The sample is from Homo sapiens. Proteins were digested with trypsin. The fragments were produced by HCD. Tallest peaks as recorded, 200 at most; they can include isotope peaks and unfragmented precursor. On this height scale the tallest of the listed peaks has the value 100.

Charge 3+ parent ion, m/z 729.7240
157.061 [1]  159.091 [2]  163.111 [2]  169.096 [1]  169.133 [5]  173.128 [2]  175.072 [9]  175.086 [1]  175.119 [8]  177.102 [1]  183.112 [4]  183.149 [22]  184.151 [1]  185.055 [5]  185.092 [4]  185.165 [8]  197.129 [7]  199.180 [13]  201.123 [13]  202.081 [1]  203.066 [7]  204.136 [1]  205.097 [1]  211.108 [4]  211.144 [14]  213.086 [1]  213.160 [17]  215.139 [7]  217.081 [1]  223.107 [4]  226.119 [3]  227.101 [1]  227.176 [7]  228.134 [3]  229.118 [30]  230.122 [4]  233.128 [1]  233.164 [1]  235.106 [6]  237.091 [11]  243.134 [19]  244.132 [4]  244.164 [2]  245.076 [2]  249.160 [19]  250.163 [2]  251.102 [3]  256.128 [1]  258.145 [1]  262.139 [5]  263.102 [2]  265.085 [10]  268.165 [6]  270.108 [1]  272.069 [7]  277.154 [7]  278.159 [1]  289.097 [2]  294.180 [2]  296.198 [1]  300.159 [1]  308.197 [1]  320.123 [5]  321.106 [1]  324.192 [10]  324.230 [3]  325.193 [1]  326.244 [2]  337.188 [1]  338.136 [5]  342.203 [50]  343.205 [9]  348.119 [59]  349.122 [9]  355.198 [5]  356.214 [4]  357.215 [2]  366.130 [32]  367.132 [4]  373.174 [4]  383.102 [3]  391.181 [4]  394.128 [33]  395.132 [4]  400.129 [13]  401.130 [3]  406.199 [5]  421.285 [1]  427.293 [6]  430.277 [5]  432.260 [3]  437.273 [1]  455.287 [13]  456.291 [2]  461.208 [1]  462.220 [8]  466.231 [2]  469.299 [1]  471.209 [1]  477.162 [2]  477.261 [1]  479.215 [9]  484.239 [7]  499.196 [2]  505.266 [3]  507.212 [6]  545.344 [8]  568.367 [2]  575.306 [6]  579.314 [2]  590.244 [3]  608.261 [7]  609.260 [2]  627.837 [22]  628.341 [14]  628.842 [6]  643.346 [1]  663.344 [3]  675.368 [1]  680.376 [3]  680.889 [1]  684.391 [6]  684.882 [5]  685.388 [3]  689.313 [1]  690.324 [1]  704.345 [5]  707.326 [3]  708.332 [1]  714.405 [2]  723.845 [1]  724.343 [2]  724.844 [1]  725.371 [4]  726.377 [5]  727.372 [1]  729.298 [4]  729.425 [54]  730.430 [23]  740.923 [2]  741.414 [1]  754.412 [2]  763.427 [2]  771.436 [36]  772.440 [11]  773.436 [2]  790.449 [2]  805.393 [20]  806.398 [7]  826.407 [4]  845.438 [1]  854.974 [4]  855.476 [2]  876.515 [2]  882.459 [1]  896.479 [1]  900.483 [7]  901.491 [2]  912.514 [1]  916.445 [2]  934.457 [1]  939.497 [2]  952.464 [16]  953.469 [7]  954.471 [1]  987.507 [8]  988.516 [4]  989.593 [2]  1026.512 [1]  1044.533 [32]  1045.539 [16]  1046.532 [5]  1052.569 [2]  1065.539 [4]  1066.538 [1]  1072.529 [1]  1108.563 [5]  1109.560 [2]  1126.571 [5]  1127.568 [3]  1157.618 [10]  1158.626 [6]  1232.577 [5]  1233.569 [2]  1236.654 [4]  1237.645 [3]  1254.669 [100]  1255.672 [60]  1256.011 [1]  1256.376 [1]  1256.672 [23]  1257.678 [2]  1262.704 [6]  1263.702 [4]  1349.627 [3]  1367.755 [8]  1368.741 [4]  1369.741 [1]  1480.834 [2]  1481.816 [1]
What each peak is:
y3 +REK: 432.260
y4 +L: 545.344
y6 +PE: 771.436
y7 +E: 900.483
y8 +S: 987.507
y9 +G: 1044.533
y10 +L: 1157.618
y10++: 579.314
y11 +P: 1254.669
y11++: 627.837
y12 +L: 1367.755
y12++: 684.391
y13 +L: 1480.834
y13++: 740.923
y14++ +V: 790.449
y15++ +E: 854.974
b2 +DS: 203.066
b3 +Y: 366.130
b4 +I: 479.215
b5 +E: 608.261
b6 +V: 707.326
y2-H2O: 258.145
y6-NH3: 754.412
y7-H2O: 882.459
y9-H2O: 1026.512
y11-H2O: 1236.654
y12-H2O++: 675.368
b2-H2O: 185.055
b3-H2O: 348.119
b4-H2O: 461.208
b5-H2O: 590.244
b6-H2O: 689.313
a2: 175.072
a3: 338.136
PLG internal: 268.165
IEV-H2O internal: 324.192
LLP internal: 324.230
VLL internal: 326.244
IEV internal: 342.203
PLGS internal: 355.198
YIE internal: 406.199
IEVL internal: 455.287
PLGSE internal: 484.239
YIEV internal: 505.266
IEV-H2O internal iso1: 325.193
IEV internal iso1: 343.205
b3-H2O iso1: 349.122
b3 iso1: 367.132
IEVL internal iso1: 456.291
b5 iso1: 609.260
y11++ iso1: 628.341
y11++ iso2: 628.842
b6 iso1: 708.332
y6 iso1: 772.440
y6 iso2: 773.436
y15++ iso1: 855.476
y7 iso1: 901.491
y8 iso1: 988.516
y9 iso1: 1045.539
y10 iso1: 1158.626
y11 iso1: 1255.672
y11 iso2: 1256.672
y11 iso3: 1257.678
Candidates, best first:
1. DSYIEVLLPLGSEPELREK | very high, 99%
Molecular formula: C98H159N23O33 | Precursor error: +1.4 ppm | Bonds covered: 14 of 18 | Source protein: Acyl-coenzyme A thioesterase 9, mitochondrial (ACOT9, Q9Y305) | Residues: 85-103